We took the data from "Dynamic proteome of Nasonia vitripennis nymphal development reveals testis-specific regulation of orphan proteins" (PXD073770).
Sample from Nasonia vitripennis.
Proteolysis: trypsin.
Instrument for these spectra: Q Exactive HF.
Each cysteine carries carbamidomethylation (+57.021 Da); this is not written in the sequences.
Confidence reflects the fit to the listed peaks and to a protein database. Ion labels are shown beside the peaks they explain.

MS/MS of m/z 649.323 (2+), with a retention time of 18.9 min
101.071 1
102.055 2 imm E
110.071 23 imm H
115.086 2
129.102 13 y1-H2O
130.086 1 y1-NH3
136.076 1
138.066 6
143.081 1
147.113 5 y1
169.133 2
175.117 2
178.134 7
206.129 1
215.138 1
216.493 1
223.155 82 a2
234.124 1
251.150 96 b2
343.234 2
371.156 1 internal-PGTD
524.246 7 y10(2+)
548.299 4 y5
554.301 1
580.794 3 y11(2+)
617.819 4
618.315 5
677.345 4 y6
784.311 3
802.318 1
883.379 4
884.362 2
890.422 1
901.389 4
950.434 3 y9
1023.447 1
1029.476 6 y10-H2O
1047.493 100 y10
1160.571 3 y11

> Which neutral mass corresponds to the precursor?
Taking the proton mass 1.00728 off the m/z and then multiplying by 2 gives 1296.631 Da.

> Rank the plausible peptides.
- HLPGTDESNTVK (prob. 0.99)